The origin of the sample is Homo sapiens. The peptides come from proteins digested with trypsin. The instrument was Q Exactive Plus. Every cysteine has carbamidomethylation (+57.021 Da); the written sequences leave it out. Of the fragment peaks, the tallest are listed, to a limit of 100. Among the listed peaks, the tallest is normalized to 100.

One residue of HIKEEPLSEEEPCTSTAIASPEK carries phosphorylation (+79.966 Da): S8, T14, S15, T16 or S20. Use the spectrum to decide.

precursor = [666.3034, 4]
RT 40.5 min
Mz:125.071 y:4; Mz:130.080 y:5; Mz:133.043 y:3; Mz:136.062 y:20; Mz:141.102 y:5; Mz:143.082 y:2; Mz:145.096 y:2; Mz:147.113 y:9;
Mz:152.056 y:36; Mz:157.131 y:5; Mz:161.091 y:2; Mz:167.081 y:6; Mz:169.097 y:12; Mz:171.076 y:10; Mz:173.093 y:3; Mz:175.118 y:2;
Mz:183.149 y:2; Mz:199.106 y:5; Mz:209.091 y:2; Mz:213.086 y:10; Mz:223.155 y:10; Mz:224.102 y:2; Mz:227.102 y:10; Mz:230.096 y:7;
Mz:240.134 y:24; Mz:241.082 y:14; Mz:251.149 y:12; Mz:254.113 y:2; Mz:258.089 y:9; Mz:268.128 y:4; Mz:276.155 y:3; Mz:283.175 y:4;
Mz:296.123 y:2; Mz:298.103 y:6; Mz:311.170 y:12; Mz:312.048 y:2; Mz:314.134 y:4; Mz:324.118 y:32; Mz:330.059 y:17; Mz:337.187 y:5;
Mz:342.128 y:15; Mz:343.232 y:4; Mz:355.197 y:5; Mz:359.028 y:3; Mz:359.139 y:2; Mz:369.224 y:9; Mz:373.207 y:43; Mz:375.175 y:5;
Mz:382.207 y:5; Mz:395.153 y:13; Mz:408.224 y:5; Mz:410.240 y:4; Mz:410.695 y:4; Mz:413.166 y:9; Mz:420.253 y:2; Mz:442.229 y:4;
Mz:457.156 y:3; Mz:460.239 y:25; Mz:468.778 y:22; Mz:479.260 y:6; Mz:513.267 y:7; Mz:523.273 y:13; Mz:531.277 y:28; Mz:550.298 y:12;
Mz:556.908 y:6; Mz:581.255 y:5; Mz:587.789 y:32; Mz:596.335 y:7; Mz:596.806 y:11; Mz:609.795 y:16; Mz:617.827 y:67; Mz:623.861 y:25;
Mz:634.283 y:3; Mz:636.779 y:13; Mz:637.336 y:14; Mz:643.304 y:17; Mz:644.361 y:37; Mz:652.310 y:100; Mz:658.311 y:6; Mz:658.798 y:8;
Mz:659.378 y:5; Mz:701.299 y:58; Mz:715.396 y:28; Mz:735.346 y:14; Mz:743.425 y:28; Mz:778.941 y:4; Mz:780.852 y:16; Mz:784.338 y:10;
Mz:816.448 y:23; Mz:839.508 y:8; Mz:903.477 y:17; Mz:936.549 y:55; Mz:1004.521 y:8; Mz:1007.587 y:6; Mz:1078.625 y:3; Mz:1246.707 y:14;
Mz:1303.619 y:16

Judged by b10^2+ at 636.779, b11^2+ at 701.299 and y10 at 1004.521, the fit is to S8 and not to T14. Fits S8, not S15: b10^2+ at 636.779, b11^2+ at 701.299 and y9 at 903.477. The observation of b11^2+ at 701.299, y8 at 816.448 and y9 at 903.477 is consistent with S8 and inconsistent with T16. S8 bears the modification, and the peptide is HIKEEPLS(ph)EEEPCTSTAIASPEK.

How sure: 0.99
Fragment annotation: immonium C(cam) (133.043); int(TA-CO) (145.096); y1 (147.113); int(TA) (173.093); int(EP-CO) (199.106); int(EP-H2O) (209.091); a2 (223.155); int(EP) (227.102); int(PC-CO) (230.096); b2 (251.149); int(PC) (258.089); y2 (276.155); int(SPE-H2O) (296.123); int(SPE) (314.134); y3-H2O (355.197); int(PCT) (359.139); y3 (373.207); y4-H2O (442.229); y4 (460.239); y5-H2O (513.267); b9-H3PO4^2+ (523.273); y5 (531.277); b10-H3PO4^2+ (587.789); b10^2+ (636.779); b5 (637.336); y6 (644.361); b11-H3PO4^2+ (652.310); b11^2+ (701.299); y7 (715.396); b13-H3PO4^2+ (780.852); y8 (816.448); y9 (903.477); y10 (1004.521); b11-H3PO4 (1303.619)